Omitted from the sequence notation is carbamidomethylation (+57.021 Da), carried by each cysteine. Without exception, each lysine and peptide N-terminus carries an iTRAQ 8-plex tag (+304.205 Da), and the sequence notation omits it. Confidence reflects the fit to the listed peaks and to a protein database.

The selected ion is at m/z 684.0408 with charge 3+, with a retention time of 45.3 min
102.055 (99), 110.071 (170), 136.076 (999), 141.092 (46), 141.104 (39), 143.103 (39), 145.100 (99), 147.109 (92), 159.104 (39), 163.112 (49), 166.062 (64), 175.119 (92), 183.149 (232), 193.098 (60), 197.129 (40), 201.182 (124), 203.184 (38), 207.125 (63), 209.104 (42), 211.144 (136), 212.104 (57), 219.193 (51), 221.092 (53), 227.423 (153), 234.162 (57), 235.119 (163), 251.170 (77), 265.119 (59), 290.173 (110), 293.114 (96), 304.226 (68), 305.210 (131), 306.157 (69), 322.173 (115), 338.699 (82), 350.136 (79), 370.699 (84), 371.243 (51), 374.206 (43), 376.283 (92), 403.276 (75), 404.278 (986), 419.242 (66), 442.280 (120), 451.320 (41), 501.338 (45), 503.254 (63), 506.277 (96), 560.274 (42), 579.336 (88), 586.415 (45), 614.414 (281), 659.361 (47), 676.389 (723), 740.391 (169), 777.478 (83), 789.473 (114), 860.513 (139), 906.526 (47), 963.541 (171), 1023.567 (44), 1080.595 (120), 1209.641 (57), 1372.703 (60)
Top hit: VPIYEGYALPHAIM(ox)R - 0.90 or VPIYEGYALP(ox)HAIMR - 0.10
Intensity explained: 82%
Bond coverage: 10 of 14
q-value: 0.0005
Order not shown by the fragments: Y7-L9, A12-M14
Ion assignments, taking the likeliest candidate: 175.119: y1 | 506.277: y4 | 322.173: y5(2+) | 740.391: y6 | 370.699: y6(2+) | 404.278: b1 | 501.338: b2 | 614.414: b3 | 777.478: b4 | 906.526: b5 | 963.541: b6 | 371.243: y3-CH4SO | 442.280: y4-CH4SO | 579.336: y5-CH4SO | 290.173: y5-CH4SO(2+) | 676.389: y6-CH4SO | 338.699: y6-CH4SO(2+) | 789.473: y7-CH4SO | 860.513: y8-CH4SO | 1080.595: y10-CH4SO | 1209.641: y11-CH4SO | 1372.703: y12-CH4SO | 376.283: a1 | 586.415: a3 | 183.149: int. PI-CO | 193.098: int. GY-CO | 207.125: int. PH-CO | 209.104: int. HA | 211.144: int. PI | 221.092: int. GY | 235.119: int. PH | 265.119: int. YE-CO | 293.114: int. YE | 306.157: int. PHA | 350.136: int. YEG | 374.206: int. PIY | 419.242: int. ALPH | 503.254: int. PIYE | 560.274: int. PIYEG | 102.055: immonium E | 110.071: immonium H | 136.076: immonium Y

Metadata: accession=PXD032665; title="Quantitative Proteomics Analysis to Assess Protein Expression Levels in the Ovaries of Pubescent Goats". This sample is of Capra hircus origin. Conditions of this sample: strain: Anhui white goat; material: ovary; itraq mix: prepubertal and pubertal ovaries. Cleavage enzyme: trypsin. Note that the instrument was Q Exactive HF.